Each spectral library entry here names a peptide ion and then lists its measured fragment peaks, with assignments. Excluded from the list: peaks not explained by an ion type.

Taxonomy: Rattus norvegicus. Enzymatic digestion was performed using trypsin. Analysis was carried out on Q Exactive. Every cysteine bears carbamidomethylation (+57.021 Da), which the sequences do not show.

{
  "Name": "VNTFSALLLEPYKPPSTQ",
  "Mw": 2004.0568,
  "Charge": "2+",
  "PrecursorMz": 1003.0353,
  "ms2": [[147.076, 2, "y1"], [195.112, 1, "PP internal"], [198.087, 1, "NT-18 internal"], [214.118, 4, "b2"], [216.097, 3, "NT internal"], [227.175, 2, "LL internal"], [233.128, 4, "PY-28 internal"], [248.124, 2, "y2"], [249.123, 1, "TF internal"], [261.123, 4, "PY internal"], [272.160, 2, "SAL internal"], [282.144, 2, "PPS internal"], [292.165, 3, "YK internal"], [297.156, 5, "b3-18"], [306.145, 2, "FSA internal"], [315.167, 3, "b3"], [383.192, 1, "PPST internal"], [385.246, 1, "SALL internal"], [389.220, 15, "PYK internal"], [432.208, 4, "y4"], [486.273, 3, "PYKP internal"], [511.249, 5, "y5-18"], [518.262, 1, "EPYK internal"], [529.262, 100, "y5"], [602.293, 3, "b6-18"], [620.305, 2, "b6"], [657.356, 10, "y6"], [715.376, 5, "b7-18"], [730.387, 4, "b13-17^2+"], [733.393, 5, "b7"], [828.457, 3, "b8-18"], [917.471, 26, "y8"], [942.525, 1, "b9-17"], [1028.505, 5, "y9-18"], [1046.515, 7, "y9"], [1159.601, 7, "y10"], [1272.678, 5, "y11"]]
}
Certainty: 99%

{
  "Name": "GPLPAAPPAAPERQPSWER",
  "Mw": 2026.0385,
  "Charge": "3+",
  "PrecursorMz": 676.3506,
  "ms2": [[141.102, 5, "PA-28 internal"], [155.081, 15, "b2"], [169.097, 10, "PA internal"], [175.119, 5, "y1"], [240.134, 8, "PAA internal"], [250.154, 1, "b3-18"], [268.165, 1, "b3"], [337.187, 3, "PAAP internal"], [592.792, 1, "y9^2+"], [1167.556, 2, "y9-17"], [1423.707, 15, "y12"], [1503.721, 10, "y13-17"], [1520.757, 91, "y13"], [1591.789, 28, "y14"], [1662.821, 24, "y15"], [1759.884, 100, "y16"], [1872.973, 7, "y17"]]
}
Certainty: 99%

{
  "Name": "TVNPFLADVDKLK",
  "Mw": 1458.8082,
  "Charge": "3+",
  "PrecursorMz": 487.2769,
  "ms2": [[120.081, 31, "imm(F)"], [129.102, 25, "y1-18"], [147.113, 6, "y1"], [173.128, 100, "a2"], [185.129, 4, "LA internal"], [201.123, 19, "b2"], [212.103, 6, "NP internal"], [217.134, 19, "PF-28 internal"], [233.165, 5, "FL-28 internal"], [244.129, 8, "DK internal"], [245.129, 16, "PF internal"], [260.197, 4, "y2"], [261.159, 4, "FL internal"], [286.139, 12, "ADV internal"], [315.165, 4, "b3"], [358.213, 6, "PFL internal"], [359.170, 11, "NPF internal"], [388.291, 6, "y3"], [503.319, 5, "y4"], [544.277, 3, "PFLAD internal"], [602.382, 5, "y5"], [717.419, 11, "y6"], [788.450, 29, "y7"], [901.534, 24, "y8"], [1048.599, 10, "y9"], [1145.657, 16, "y10"], [1242.661, 4, "y11-17"], [1259.709, 4, "y11"]]
}
Certainty: 99%

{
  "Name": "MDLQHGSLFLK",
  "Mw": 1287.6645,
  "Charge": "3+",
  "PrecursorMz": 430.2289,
  "ms2": [[101.071, 20, "imm(Q)"], [104.053, 100, "imm(M)"], [110.072, 31, "imm(H)"], [120.081, 49, "imm(F)"], [129.102, 37, "y1-18"], [130.086, 37, "y1-17"], [147.113, 46, "y1"], [183.112, 7, "SL-18 internal"], [201.123, 32, "SL internal"], [219.079, 7, "a2"], [229.117, 7, "DL internal"], [242.150, 8, "LQ internal"], [247.074, 8, "b2"], [260.197, 20, "y2"], [405.213, 5, "GSLF internal"], [407.265, 4, "y3"], [494.233, 4, "DLQH internal"], [570.806, 4, "y10-17^2+"], [664.403, 35, "y6"], [801.459, 31, "y7"], [911.502, 4, "y8-18"], [929.518, 4, "y8"], [1042.603, 5, "y9"], [1157.633, 26, "y10"]]
}
Certainty: 99%